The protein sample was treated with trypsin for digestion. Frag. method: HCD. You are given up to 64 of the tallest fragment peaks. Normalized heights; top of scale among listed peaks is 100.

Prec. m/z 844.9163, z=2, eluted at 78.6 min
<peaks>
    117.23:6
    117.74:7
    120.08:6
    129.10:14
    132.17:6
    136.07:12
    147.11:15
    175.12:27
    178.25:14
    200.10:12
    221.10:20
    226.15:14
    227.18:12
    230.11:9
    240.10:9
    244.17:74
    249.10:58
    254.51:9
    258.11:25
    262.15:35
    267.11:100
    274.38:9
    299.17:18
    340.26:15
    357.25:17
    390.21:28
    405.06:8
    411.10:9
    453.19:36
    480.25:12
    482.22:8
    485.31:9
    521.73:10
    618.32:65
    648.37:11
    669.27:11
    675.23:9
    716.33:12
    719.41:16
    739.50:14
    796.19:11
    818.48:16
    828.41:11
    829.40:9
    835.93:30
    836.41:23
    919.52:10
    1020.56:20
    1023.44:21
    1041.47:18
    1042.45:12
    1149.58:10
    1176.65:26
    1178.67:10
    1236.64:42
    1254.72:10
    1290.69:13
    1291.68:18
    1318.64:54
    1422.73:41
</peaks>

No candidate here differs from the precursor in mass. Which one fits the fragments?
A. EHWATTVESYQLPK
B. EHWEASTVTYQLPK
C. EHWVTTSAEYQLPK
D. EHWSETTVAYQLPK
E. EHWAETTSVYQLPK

Which one? D, EHWSETTVAYQLPK. Matched b and y ions by option: 10 for A, 10 for B, 10 for C, 15 for D and 10 for E.

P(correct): 99%
Annotated peaks:
- b2, 267.11
- y2, 244.17
- b2-H2O, 249.10
- y11, 1236.64
- y12, 1422.73
- b3, 453.19
- parent-NH3^2+, 836.41
- b9-H2O, 1023.44
- y9, 1020.56
- b9, 1041.47
- y3, 357.25
- y6, 719.41
- y7, 818.48
- y1, 147.11
- y1-H2O, 129.10
- y2-H2O, 226.15
- immonium Y, 136.07
- b5, 669.27
- y5, 648.37
- y8, 919.52
- y4, 485.31